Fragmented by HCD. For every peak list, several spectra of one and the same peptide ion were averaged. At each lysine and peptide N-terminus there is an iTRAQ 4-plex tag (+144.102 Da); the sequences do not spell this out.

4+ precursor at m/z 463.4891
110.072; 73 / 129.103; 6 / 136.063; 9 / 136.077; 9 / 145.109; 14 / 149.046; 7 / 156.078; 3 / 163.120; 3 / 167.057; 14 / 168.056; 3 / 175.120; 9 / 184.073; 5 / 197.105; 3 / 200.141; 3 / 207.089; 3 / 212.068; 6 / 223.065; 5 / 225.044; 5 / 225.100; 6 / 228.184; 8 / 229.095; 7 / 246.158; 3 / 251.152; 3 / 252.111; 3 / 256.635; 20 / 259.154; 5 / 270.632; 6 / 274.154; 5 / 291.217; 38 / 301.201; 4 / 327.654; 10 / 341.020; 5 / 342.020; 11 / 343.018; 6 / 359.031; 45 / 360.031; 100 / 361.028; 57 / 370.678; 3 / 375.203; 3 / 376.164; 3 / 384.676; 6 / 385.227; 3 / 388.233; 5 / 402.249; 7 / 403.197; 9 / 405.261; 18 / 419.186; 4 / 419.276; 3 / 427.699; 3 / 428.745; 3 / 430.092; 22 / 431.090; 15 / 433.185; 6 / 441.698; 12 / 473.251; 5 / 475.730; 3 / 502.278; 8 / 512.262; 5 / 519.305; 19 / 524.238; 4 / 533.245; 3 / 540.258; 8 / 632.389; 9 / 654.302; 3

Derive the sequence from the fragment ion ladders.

Given a precursor m/z of 463.4891 and a charge of 4+, the neutral mass equals 1849.927 Da.

The y ions, taken from the C-terminus, build up from water plus a proton (19.018):
y1 291.217: +272.199 = K(+144.10)
y2 405.261: +114.044 = N
y3 519.305: +114.044 = N
y4 632.389: +113.084 = L/I
Remainder from the last y ion to MH+: 1218.55 = an unread stretch

b series, reading in from the N-terminus, initial value a proton (1.007):
b1 274.154: +273.147 = E with the terminal +144.10
b2 403.197: +129.043 = E
b3 540.258: +137.061 = H
b4 654.302: +114.044 = N

Between the cleavages of b 654.302 and y 632.389, by the precursor mass: 565.25 = an unread stretch

Putting the steps together: EEHN<565.25>LNNK. This is not a full sequence. Mass does not tell L from I, so L stands for either.

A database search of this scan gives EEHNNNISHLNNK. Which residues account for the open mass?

565.25: NNISH, 565.261 by calculation
Peptide mass: 1849.927 Da (calculated).

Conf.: very strong, 99%
Fragment matches: immonium H at 110.072, cleaved tag at 145.109, a1 at 246.158, b3(2+) at 270.632, b1 at 274.154, y1 at 291.217, b4(2+) at 327.654, a2 at 375.203, b5-NH3(2+) at 376.164, b5(2+) at 384.676, y5(2+) at 385.227, y2-NH3 at 388.233, b2 at 403.197, y2 at 405.261, y6(2+) at 428.745, b6-NH3(2+) at 433.185, b6(2+) at 441.698, y3-NH3 at 502.278, a3 at 512.262, y3 at 519.305, b8-NH3(2+) at 533.245, b3 at 540.258, y4 at 632.389, b4 at 654.302